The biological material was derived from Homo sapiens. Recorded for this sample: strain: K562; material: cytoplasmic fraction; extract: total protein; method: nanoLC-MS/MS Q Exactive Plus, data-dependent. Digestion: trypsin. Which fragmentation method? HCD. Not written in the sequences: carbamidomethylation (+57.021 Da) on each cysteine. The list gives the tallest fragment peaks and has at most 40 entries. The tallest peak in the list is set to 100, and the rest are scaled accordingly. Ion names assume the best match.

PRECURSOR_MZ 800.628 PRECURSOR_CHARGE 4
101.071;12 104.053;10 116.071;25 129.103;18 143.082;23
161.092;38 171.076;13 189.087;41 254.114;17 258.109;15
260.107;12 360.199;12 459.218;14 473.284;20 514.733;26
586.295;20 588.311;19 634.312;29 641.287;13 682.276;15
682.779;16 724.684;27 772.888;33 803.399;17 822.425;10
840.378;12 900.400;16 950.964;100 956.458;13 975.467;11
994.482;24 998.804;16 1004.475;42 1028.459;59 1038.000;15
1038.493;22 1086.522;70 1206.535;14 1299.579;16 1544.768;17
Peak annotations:
y17 2+ 950.964
y20 2+ 1086.522
b10 1028.459
y28 3+ 1004.475
b2 189.087
a2 161.092
y14 2+ 772.888
y17 3+ 634.312
y20 3+ 724.684
b10 2+ 514.733
y18 2+ 994.482
y19 2+ isotope 1038.493
b6 586.295
y4 473.284
y5 588.311
y7 803.399
y14 1544.768
b9 900.400
b13 1299.579
y19 2+ 1038.000
b3-H2O 258.109
y11 1206.535
b13-H2O 2+ 641.287
y26 3+ 956.458
b2-H2O 171.076
internal CV 260.107
immonium Q 101.071
y3 360.199
y27 3+ 975.467
y15 2+ 822.425
Peptide: STSGPRPGCQPSSPCVPKLSNSDSQDIQGR
Probability correct: 0.99
PTMs: only the fixed ones
Backbone bonds with an ion: 16 of 29
Neutral mass: 3198.483 Da